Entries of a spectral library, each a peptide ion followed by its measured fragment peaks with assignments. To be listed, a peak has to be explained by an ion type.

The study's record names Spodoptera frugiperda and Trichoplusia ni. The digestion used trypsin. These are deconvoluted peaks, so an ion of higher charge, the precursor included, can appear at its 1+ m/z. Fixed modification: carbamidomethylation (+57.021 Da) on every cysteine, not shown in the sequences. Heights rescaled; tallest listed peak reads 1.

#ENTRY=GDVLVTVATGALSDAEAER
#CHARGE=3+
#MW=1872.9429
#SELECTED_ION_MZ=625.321
|| # || M/Z || Int. || assignment ||
|| 1 || 173.056 || 0.02 || b2 ||
|| 2 || 173.129 || 0.11 || internal-VT-CO ||
|| 3 || 175.119 || 0.08 || y1 ||
|| 4 || 183.113 || 0.03 || internal-VT-H2O ||
|| 5 || 185.166 || 0.05 || internal-VL-CO ||
|| 6 || 201.123 || 0.16 || internal-VT ||
|| 7 || 213.160 || 0.04 || internal-VL ||
|| 8 || 230.114 || 0.06 || internal-ATG ||
|| 9 || 272.124 || 0.38 || b3 ||
|| 10 || 272.158 || 0.07 || internal-TVA ||
|| 11 || 301.148 || 0.02 || internal-ATGA ||
|| 12 || 304.161 || 0.03 || y2 ||
|| 13 || 357.214 || 0.04 || a4 ||
|| 14 || 375.201 || 0.14 || y3 ||
|| 15 || 385.206 || 0.18 || b4 ||
|| 16 || 484.274 || 0.06 || b5 ||
|| 17 || 504.243 || 0.17 || y4 ||
|| 18 || 567.311 || 0.03 || b6-H2O ||
|| 19 || 575.279 || 0.36 || y5 ||
|| 20 || 636.318 || 0.03 || y13-H2O^2+ ||
|| 21 || 666.378 || 0.04 || b7-H2O ||
|| 22 || 690.306 || 0.33 || y6 ||
|| 23 || 759.324 || 0.05 || y7-H2O ||
|| 24 || 777.337 || 1.00 || y7 ||
|| 25 || 890.422 || 0.42 || y8 ||
|| 26 || 961.457 || 0.18 || y9 ||
|| 27 || 1018.477 || 0.36 || y10 ||
|| 28 || 1119.527 || 0.28 || y11 ||
|| 29 || 1190.571 || 0.18 || y12 ||
|| 30 || 1289.626 || 0.03 || y13 ||
//
Match confidence: 99%

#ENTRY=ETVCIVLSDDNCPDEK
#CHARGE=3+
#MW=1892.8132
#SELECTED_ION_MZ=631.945
|| # || M/Z || Int. || assignment ||
|| 1 || 129.103 || 0.12 || y1-H2O ||
|| 2 || 147.113 || 0.19 || y1 ||
|| 3 || 201.123 || 0.25 || internal-TV ||
|| 4 || 203.065 || 0.15 || internal-SD ||
|| 5 || 231.098 || 0.17 || b2 ||
|| 6 || 276.155 || 0.15 || y2 ||
|| 7 || 373.189 || 0.29 || internal-VCI ||
|| 8 || 472.189 || 0.22 || b4-H2O ||
|| 9 || 488.233 || 1.00 || y4 ||
|| 10 || 490.198 || 0.26 || b4 ||
|| 11 || 603.279 || 0.25 || b5 ||
|| 12 || 762.309 || 0.22 || y6 ||
|| 13 || 992.372 || 0.24 || y8 ||
|| 14 || 1079.397 || 0.60 || y9 ||
//
Match confidence: 99%

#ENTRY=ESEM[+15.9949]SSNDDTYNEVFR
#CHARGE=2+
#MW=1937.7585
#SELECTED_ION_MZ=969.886
|| # || M/Z || Int. || assignment ||
|| 1 || 136.076 || 0.04 || Imm-Y ||
|| 2 || 175.119 || 0.35 || y1 ||
|| 3 || 199.071 || 0.17 || b2-H2O ||
|| 4 || 217.082 || 0.05 || b2 ||
|| 5 || 235.075 || 0.06 || internal-M[+15.9949]S ||
|| 6 || 305.160 || 0.05 || y2-NH3 ||
|| 7 || 322.187 || 0.43 || y2 ||
|| 8 || 328.112 || 0.19 || b3-H2O ||
|| 9 || 346.118 || 0.08 || b3 ||
|| 10 || 421.256 || 0.35 || y3 ||
|| 11 || 475.148 || 0.10 || b4-H2O ||
|| 12 || 664.348 || 0.31 || y5 ||
|| 13 || 827.402 || 0.34 || y6 ||
|| 14 || 928.447 || 0.73 || y7 ||
|| 15 || 1043.475 || 0.63 || y8 ||
|| 16 || 1158.514 || 0.36 || y9 ||
|| 17 || 1255.530 || 0.07 || y10-NH3 ||
|| 18 || 1272.560 || 0.38 || y10 ||
|| 19 || 1359.587 || 0.52 || y11 ||
|| 20 || 1446.620 || 1.00 || y12 ||
//
Match confidence: 99%

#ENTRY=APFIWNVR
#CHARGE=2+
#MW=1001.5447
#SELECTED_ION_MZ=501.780
|| # || M/Z || Int. || assignment ||
|| 1 || 120.081 || 0.09 || Imm-F ||
|| 2 || 141.102 || 0.20 || a2 ||
|| 3 || 159.091 || 0.01 || Imm-W ||
|| 4 || 169.097 || 0.22 || b2 ||
|| 5 || 175.119 || 0.06 || y1 ||
|| 6 || 214.117 || 0.01 || internal-NV ||
|| 7 || 217.134 || 0.17 || internal-PF-CO ||
|| 8 || 233.165 || 0.07 || internal-FI-CO ||
|| 9 || 245.128 || 0.19 || internal-PF ||
|| 10 || 261.160 || 0.01 || internal-FI ||
|| 11 || 274.188 || 0.01 || y2 ||
|| 12 || 301.128 || 0.01 || internal-WN ||
|| 13 || 316.166 || 0.12 || b3 ||
|| 14 || 358.212 || 0.04 || internal-PFI ||
|| 15 || 371.202 || 0.01 || y3-NH3 ||
|| 16 || 388.230 || 0.09 || y3 ||
|| 17 || 401.254 || 0.03 || a4 ||
|| 18 || 429.246 || 0.01 || b4 ||
|| 19 || 557.287 || 0.03 || y4-NH3 ||
|| 20 || 574.310 || 0.71 || y4 ||
|| 21 || 597.314 || 0.03 || b5-H2O ||
|| 22 || 687.394 || 0.70 || y5 ||
|| 23 || 834.463 || 1.00 || y6 ||
|| 24 || 931.515 || 0.44 || y7 ||
//
Match confidence: 99%